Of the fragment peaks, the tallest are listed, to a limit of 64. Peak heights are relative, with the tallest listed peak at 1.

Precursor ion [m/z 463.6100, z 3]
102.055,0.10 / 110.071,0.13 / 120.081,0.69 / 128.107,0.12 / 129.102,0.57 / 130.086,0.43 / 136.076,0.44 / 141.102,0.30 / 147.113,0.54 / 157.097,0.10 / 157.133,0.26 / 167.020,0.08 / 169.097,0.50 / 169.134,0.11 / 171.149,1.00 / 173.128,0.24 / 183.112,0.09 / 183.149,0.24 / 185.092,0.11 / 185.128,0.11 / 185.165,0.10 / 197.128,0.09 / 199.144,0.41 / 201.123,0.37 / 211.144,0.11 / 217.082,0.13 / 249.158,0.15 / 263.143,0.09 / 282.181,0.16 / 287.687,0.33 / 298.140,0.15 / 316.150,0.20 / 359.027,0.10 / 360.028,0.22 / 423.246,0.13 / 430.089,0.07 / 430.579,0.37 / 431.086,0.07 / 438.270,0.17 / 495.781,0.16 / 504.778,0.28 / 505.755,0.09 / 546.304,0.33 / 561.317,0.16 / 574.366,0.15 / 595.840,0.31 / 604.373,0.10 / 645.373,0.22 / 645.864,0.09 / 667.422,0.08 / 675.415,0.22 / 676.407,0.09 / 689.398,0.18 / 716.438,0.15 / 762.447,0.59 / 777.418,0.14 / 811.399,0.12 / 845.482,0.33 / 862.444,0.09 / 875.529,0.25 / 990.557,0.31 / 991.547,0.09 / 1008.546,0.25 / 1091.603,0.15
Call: VVVTDLSATRLSK
Probability correct: 99%
Mods: none
Formula: C60H109N17O20
Monoisotopic mass: 1387.8035 Da
Intensity explained: 42%
Bond coverage: 9 of 12
Protein's organism: Homo sapiens
Precursor neutral mass: 1387.808 Da
Residues whose order the peaks leave open: T9-S12
Annotation: 147.11 (y1+), 604.37 (y5+), 675.42 (y6+), 762.45 (y7+), 875.53 (y8+), 438.27 (y8++), 990.56 (y9+), 495.78 (y9++), 1091.60 (y10+), 546.30 (y10++), 595.84 (y11++), 645.37 (y12++), 199.14 (b2+), 129.10 (y1-H2O+), 130.09 (y1-NH3+), 171.15 (a2+), 298.14 (int VTD-H2O), 316.15 (int VTD)

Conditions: Sample species: Homo sapiens. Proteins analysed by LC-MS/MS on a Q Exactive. Recorded for this sample: method: Q Exactive, LC-MS/MS. Spectra were acquired by HCD fragmentation.